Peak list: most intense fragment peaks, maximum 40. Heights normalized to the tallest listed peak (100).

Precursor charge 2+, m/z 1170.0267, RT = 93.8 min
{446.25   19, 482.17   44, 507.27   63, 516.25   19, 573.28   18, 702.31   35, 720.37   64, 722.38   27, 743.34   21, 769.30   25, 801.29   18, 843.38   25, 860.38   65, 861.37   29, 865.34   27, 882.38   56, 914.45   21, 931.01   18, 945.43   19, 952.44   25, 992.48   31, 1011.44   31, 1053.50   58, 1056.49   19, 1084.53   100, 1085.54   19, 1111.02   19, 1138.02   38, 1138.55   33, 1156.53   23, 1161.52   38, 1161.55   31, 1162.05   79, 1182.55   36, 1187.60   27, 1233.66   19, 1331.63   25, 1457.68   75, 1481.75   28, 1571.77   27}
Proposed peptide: YGM(+15.99)NC(+71.04)LIQFEDFANVNAFR 0.90
Mods: oxidation on M3 and propionamide on C5
Calculated monoisotopic mass: 2338.0511 Da
Mass error: -5.2 ppm
Explained intensity: 38%
Source protein: NADP-dependent malic enzyme (ME1, P48163)
Residues: 236-254
Precursor neutral mass: 2338.039 Da
Fragment ions:
1457.68,y12
720.37,y6
507.27,y4
1053.50,y9
882.38,b7
482.17,b4
1138.02,precursor-CH4SO^2+
1161.52,precursor-NH3^2+
1182.55,y10
865.34,b7-NH3
769.30,b6

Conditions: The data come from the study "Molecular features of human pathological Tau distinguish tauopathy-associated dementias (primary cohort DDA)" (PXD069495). The sample was taken from Homo sapiens. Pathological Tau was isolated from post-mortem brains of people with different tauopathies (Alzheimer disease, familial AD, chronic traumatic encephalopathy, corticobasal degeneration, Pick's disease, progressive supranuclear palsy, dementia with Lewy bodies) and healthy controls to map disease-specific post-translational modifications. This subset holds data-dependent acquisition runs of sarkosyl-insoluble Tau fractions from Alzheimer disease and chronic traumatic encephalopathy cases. Sample conditions: material: cerebral cortex; clinical group: chronic traumatic encephalopathy; extract: sarkosyl-insoluble fraction. Proteins were cut into peptides with trypsin. The instrument used was timsTOF Pro.